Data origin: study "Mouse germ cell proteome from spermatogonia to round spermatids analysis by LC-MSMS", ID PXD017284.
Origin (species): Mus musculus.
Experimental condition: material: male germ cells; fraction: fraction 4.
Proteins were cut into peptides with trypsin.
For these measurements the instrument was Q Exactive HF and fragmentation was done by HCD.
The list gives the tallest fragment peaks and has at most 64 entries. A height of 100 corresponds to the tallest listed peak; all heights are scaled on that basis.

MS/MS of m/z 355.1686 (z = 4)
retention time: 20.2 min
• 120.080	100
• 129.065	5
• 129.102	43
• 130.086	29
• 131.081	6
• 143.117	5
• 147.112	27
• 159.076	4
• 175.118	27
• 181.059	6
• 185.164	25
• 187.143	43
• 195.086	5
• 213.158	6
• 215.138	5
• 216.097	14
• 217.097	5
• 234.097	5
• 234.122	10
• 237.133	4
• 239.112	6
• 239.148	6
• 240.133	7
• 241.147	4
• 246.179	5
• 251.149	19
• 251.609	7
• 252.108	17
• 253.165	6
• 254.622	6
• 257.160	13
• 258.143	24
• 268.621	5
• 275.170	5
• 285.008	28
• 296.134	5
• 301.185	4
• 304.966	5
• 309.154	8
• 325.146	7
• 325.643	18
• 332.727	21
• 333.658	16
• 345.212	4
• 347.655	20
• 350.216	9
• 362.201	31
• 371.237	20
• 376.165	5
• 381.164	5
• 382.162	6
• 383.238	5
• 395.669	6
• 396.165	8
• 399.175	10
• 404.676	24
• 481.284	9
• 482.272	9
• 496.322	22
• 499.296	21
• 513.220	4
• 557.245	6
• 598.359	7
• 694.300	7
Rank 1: GTHNFHNFTSQK, near certain, 99%
PTMs: none | Error: -5.7 ppm | Bonds covered: 8 of 11 | Neutral mass: 1416.645 Da | Order taken from the database: G1-T2, N4-F5, F8-T9
Interpreted peaks:
120.080 → immonium F
129.102 → y1-H2O
130.086 → y1-NH3
131.081 → a2
147.112 → y1
159.076 → b2
257.160 → y2-H2O
258.143 → y2-NH3
275.170 → y2
296.134 → b3
347.655 → b6^2
362.201 → y3
395.669 → b7-H2O^2
396.165 → b7-NH3^2
399.175 → int. HNF
404.676 → b7^2
513.220 → int. NFHN
557.245 → b5
694.300 → b6